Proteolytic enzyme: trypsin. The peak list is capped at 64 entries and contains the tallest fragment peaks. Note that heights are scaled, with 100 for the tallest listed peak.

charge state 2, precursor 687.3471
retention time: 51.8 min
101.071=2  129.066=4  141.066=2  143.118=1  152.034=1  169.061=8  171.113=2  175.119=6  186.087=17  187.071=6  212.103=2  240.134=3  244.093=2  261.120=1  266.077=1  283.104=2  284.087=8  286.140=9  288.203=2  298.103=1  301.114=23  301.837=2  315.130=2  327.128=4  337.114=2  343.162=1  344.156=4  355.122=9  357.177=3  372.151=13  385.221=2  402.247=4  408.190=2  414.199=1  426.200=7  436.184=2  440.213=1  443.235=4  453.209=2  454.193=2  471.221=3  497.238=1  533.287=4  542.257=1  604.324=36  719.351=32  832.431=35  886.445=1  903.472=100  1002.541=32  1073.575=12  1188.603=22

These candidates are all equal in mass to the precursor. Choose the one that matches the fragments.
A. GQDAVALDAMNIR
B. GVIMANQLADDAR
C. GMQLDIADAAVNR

Chosen: A (GQDAVALDAMNIR). Matched b and y ions by option: 16 for A, 1 for B and 1 for C.

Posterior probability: 0.99
Ions assigned:
903.472,y8
604.324,y5
832.431,y7
719.351,y6
1002.541,y9
301.114,b3
1188.603,y11
186.087,b2
372.151,b4
1073.575,y10
355.122,b4-NH3
286.140,internal DAV
284.087,b3-NH3
169.061,b2-NH3
175.119,y1
187.071,internal DA
344.156,a4
533.287,y4
443.235,y8-H2O^2
402.247,y3
471.221,b5
357.177,internal DAVA
288.203,y2
454.193,b5-NH3
171.113,internal AV
244.093,internal QD
101.071,imm Q
453.209,b5-H2O
315.130,internal QDA
283.104,b3-H2O
385.221,y3-NH3
886.445,y8-NH3
542.257,b6
414.199,internal QDAV
143.118,internal AV-CO